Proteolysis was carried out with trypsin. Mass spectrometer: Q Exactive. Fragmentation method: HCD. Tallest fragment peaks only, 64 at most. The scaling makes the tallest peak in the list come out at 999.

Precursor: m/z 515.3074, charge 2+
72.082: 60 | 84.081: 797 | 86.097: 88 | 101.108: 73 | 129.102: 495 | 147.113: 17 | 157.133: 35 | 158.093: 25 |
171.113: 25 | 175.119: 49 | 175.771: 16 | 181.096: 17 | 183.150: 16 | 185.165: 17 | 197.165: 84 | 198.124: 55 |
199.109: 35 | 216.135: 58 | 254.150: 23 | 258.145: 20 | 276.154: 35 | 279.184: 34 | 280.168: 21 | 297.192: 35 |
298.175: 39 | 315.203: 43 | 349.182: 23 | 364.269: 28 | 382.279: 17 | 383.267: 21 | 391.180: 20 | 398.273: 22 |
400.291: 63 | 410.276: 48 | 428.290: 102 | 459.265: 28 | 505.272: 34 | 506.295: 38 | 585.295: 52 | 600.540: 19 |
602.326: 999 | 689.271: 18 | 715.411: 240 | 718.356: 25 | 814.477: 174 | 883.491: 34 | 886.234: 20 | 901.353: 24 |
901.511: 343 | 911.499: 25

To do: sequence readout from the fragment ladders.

With a charge of 2+, the precursor at m/z 515.3074 amounts to 1028.600 Da as a neutral molecule.

y ions, from the C-terminus, starting at water plus a proton (19.018):
y1 175.119: +156.101 = R
y3 349.182: +174.063 = possibly S + S
y? 505.272: +156.090 = a gap, perhaps R, or G + V
y? 602.326: +97.054 = P
y? 715.411: +113.085 = L/I
y? 814.477: +99.066 = V
y? 901.511: +87.034 = S
End of the y ladder to MH+: 128.10 = K

b ions in order from the N-terminus, measured from a proton (1.007):
b2 216.135: +215.128 = a gap, perhaps K + S
b3 315.203: +99.068 = V
b4 428.290: +113.087 = L/I

Putting the steps together: KSVLP<156.090><174.063>R. This is not a full sequence. Leu and Ile weigh the same, so both are written L.

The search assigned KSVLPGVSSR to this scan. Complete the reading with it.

GV accounts for the 156.090 gap (calc. 156.090).
SS accounts for the 174.063 gap (calc. 174.064).
Peptide mass: 1028.598 Da (calculated).

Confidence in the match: very strong
Fragment assignments: 72.082 [Imm-V] | 84.081 [Imm-K-17] | 86.097 [Imm-L/I] | 101.108 [a1] | 158.093 [y1-17] | 175.119 [y1] | 198.124 [b2-18] | 199.109 [b2-17] | 216.135 [b2] | 254.150 [int PGV] | 297.192 [b3-18] | 298.175 [b3-17] | 315.203 [b3] | 349.182 [y3] | 400.291 [a4] | 410.276 [b4-18] | 428.290 [b4] | 505.272 [y5] | 585.295 [y6-17] | 602.326 [y6] | 715.411 [y7] | 814.477 [y8] | 901.511 [y9]